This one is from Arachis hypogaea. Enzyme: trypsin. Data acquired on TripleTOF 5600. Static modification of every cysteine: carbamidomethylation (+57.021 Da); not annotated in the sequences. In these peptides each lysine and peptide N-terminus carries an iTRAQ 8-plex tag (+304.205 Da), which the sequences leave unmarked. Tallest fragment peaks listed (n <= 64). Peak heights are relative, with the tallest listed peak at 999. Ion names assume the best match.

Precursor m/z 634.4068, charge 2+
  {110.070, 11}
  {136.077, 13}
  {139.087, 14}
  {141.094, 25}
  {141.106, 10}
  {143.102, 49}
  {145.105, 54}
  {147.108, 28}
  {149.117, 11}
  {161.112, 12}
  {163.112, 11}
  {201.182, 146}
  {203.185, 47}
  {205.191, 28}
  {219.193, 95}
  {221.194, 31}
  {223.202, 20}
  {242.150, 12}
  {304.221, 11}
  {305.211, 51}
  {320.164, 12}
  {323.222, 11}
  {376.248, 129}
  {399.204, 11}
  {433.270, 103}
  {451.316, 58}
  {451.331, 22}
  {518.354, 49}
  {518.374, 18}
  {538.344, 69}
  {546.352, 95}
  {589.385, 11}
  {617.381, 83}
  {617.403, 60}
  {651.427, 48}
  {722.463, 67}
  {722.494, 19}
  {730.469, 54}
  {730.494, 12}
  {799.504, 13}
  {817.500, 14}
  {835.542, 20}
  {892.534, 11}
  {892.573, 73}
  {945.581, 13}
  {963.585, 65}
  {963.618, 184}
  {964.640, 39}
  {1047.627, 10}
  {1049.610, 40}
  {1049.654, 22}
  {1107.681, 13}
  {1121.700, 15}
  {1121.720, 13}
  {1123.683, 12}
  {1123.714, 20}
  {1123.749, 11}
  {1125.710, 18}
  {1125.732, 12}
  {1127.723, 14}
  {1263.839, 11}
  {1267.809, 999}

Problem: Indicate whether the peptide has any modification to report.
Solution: Nope.

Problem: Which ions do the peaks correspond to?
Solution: y1 451.316, y2 538.344, y3 651.427, y4 722.463, y5 835.542, y6 892.573, b1 376.248, b2 433.270, b3 546.352, b4 617.381, b5 730.469, b6 817.500, b6-H2O 799.504, a3 518.354, parent 1267.809, GIA internal 242.150, tag ion 305.211

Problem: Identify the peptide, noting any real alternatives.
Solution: AGIALSK
Confidence: 99%

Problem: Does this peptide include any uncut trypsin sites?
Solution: No.

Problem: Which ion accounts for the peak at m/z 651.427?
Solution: m/z 651.427 is identified as y3, representing the last 3 residues (LSK), charge 1+.